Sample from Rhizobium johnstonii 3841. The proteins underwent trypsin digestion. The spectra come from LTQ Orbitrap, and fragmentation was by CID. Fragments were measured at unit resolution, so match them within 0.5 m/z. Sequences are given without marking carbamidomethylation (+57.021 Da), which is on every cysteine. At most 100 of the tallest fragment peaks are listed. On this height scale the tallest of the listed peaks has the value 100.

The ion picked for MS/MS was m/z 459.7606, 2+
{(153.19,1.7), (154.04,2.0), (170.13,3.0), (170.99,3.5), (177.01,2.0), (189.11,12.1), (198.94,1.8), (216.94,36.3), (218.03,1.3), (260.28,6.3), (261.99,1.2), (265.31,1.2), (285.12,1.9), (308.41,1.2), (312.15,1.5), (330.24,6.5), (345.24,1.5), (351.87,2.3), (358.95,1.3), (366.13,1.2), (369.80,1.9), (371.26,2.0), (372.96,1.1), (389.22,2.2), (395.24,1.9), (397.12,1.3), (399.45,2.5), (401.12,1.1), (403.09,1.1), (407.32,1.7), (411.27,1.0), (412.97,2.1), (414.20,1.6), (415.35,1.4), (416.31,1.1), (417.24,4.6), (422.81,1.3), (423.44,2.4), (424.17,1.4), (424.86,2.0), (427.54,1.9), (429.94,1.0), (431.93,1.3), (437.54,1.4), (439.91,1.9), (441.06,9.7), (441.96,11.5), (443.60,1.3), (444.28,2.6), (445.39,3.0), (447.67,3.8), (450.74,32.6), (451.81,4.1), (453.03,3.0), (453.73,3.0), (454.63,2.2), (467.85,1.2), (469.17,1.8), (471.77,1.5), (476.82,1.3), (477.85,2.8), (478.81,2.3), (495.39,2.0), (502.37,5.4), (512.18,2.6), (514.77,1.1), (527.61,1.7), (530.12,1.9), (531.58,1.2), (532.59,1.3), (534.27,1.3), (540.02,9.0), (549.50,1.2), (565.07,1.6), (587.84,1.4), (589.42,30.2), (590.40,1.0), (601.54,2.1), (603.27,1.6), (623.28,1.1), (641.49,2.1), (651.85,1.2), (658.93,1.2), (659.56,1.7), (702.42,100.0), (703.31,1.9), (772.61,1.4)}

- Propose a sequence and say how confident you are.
  * SELSIELK, probability 99%

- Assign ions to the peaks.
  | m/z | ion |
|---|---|
| 260.28 | y2 +LK |
| 589.42 | y5 +SIE |
| 702.42 | y6 +L |
| 351.87 | y6^2+ |
| 216.94 | b2 +SE |
| 330.24 | b3 +L |
| 417.24 | b4 +S |
| 641.49 | b6-H2O |
| 189.11 | a2 |
| 450.74 | precursor-H2O^2+ |
| 590.40 | y5 isotope |
| 703.31 | y6 isotope |